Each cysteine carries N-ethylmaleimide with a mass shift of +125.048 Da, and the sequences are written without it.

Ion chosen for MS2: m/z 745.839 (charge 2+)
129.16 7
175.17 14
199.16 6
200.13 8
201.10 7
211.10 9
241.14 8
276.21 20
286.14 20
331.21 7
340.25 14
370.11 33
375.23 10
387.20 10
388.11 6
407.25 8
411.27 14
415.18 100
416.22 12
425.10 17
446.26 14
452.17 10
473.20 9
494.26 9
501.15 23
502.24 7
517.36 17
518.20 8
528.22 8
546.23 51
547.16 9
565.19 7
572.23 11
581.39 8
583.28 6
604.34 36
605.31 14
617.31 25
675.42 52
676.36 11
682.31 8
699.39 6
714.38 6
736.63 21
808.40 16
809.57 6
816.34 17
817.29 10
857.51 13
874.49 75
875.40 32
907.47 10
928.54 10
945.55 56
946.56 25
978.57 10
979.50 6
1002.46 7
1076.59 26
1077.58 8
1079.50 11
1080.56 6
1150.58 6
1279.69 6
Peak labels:
* 415.18 = b3+
* 874.49 = y9+
* 945.55 = y10+
* 675.42 = y7+
* 546.23 = b4+
* 604.34 = y6+
* 875.40 = y9+ isotope
* 1076.59 = y11+
* 617.31 = b5+
* 946.56 = y10+ isotope
* 286.14 = b2+
* 276.21 = y2+
* 517.36 = y5+
* 816.34 = b7+
* 175.17 = y1+
* 605.31 = y6+ isotope
* 446.26 = y4+
* 857.51 = y9-NH3+
* 416.22 = b3+ isotope
* 676.36 = y7+ isotope
* 387.20 = a3+
* 375.23 = y3+
* 928.54 = y10-NH3+
* 817.29 = b7+ isotope
* 547.16 = b4+ isotope
* 1077.58 = y11+ isotope
* 528.22 = b4-H2O+
Plausible peptides: {"CGEMAQAASAAVTR": "99%"}
Modified residues: only the fixed ones
Elemental formula: C59H99N19O22S2
Calculated mass: 1489.6653 Da
Explained intensity: 65%
Bonds covered: 11 of 13
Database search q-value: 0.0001
Observed mass: 1489.663 Da
Order taken from the database: C1-G2, Q6-A7

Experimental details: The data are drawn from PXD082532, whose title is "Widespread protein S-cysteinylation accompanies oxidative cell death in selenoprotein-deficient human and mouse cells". Species listed for the study: Homo sapiens and Mus musculus. Experimental condition: extract: in-gel tryptic digest. The proteins were cleaved with trypsin. Mass spectrometer Orbitrap Fusion Lumos, fragmentation HCD. Fragments were measured at unit resolution, so match them within 0.5 m/z.